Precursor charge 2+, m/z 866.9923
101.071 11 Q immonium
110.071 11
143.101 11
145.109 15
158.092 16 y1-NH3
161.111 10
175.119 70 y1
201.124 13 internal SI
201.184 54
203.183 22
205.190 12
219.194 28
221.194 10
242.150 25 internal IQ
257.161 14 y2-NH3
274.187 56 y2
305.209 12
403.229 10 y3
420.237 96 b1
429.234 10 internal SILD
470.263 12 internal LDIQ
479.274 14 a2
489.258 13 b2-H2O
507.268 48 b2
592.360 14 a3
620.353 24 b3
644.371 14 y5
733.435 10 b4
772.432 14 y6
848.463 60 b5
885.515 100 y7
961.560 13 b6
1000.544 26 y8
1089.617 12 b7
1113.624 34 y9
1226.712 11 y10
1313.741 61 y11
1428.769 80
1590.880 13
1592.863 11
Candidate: [iTRAQ8plex]-DSILDIQLQEVR
Confidence in the match: secure, 99%
Modifications: an iTRAQ 8-plex tag on the N-terminus
Formula: C68[13C]7H129N20[15N]O25
Monoisotopic mass: 1731.9674 Da
Mass error: +1.5 ppm
Explained intensity: 74%
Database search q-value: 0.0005
Organism: Phaeodactylum tricornutum
Observed mass: 1731.970 Da
Residues whose order the peaks leave open: L8-Q9

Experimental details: Species: Phaeodactylum tricornutum. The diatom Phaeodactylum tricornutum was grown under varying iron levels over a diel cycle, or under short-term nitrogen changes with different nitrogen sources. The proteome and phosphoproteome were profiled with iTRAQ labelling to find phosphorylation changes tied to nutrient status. Sample details: material: cells. Protein digestion was performed with trypsin. MS instrument: LTQ Orbitrap Velos.